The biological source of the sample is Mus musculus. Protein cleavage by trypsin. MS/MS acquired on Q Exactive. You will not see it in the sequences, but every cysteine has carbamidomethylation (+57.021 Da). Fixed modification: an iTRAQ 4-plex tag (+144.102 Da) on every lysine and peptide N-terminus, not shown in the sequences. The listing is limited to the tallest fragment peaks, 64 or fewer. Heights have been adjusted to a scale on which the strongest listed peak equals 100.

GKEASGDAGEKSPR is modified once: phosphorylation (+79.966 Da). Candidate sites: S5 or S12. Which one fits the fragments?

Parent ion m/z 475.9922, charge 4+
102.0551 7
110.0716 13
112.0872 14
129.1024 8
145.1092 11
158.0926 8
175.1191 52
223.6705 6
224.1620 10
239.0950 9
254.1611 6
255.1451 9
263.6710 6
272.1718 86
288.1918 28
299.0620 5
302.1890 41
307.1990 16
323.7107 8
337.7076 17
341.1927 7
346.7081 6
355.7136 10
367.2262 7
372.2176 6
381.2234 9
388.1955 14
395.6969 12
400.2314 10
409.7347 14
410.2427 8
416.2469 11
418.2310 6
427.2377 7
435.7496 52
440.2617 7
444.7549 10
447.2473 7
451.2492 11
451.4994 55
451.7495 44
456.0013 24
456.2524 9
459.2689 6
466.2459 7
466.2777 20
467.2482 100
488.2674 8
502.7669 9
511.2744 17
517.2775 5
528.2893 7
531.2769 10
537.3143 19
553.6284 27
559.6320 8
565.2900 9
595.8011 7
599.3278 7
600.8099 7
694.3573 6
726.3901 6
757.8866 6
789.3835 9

The modification lies on S12, hence GKEASGDAGEKS[Phospho]PR. Modification at S12 explains b6^2 at 409.7347, b7^2 at 467.2482 and b9^2 at 531.2769; modification at S5 does not.

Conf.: 99%
Annotation: 175.1191 [y1] | 272.1718 [y2] | 302.1890 [b3^2] | 337.7076 [b4^2] | 381.2234 [b5^2] | 409.7347 [b6^2] | 467.2482 [b7^2] | 502.7669 [b8^2] | 531.2769 [b9^2] | 595.8011 [b10^2] | 488.2674 [b11^3] | 158.0926 [y1-17] | 254.1611 [y2-18] | 255.1451 [y2-17] | 341.1927 [y3-98] | 307.1990 [y4-98^2] | 400.2314 [y6-98^2] | 435.7496 [y7-98^2] | 565.2900 [y10-98^2] | 600.8099 [y11-98^2] | 372.2176 [b5-18^2] | 451.4994 [precursor-98^4] | 459.2689 [internal GEK] | 102.0551 [Imm-E] | 112.0872 [Imm-R-17] | 145.1092 [whole tag] | 451.7495 [precursor-98^4 isotope]